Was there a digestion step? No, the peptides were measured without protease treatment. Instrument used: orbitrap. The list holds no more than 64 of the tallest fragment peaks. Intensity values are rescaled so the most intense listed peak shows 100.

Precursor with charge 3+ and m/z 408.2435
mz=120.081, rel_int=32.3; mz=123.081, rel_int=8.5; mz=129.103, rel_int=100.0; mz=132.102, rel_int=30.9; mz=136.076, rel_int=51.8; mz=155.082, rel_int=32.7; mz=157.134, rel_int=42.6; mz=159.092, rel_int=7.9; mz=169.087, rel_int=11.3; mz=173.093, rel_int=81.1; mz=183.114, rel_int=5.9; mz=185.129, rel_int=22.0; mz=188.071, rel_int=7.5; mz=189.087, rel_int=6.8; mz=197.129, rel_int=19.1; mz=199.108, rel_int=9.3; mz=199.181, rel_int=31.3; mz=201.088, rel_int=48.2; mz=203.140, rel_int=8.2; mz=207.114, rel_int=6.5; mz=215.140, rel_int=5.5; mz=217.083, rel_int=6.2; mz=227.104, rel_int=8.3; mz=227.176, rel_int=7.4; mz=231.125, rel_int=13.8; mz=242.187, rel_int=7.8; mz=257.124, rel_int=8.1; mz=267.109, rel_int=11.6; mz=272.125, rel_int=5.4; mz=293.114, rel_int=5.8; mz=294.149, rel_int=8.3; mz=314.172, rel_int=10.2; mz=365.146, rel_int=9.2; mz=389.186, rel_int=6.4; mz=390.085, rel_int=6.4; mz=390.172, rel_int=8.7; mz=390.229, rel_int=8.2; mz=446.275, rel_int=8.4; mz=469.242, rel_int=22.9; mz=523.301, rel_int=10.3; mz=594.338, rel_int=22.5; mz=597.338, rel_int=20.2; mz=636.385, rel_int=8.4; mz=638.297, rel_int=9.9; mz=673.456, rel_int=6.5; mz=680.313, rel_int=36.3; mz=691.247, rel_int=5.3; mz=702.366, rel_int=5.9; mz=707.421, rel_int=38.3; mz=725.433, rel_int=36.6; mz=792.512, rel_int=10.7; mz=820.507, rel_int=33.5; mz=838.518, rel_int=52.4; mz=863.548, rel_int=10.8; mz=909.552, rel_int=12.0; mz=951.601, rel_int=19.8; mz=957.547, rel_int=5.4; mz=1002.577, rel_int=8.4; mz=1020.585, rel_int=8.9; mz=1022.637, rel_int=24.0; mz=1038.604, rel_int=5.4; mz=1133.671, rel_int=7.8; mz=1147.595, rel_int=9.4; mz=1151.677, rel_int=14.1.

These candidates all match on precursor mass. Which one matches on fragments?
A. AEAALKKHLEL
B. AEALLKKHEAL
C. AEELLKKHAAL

B; AEALLKKHEAL. b and y ions that find a matching peak: 6 for A, 13 for B and 6 for C.

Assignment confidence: 0.99
What each peak is:
132.102,y1+
173.093,a2+
185.129,y2-H2O+
199.181,int. LL-CO
201.088,b2+
203.140,y2+
227.176,int. LL
242.187,int. LK
267.109,int. HE
272.125,b3+
314.172,y3-H2O+
446.275,b8++
469.242,y4+
523.301,int. KKHE
597.338,y5+
707.421,y6-H2O+
725.433,y6+
820.507,y7-H2O+
838.518,y7+
951.601,y8+
1002.577,b9-H2O+
1020.585,b9+
1022.637,y9+
1133.671,y10-H2O+
1151.677,y10+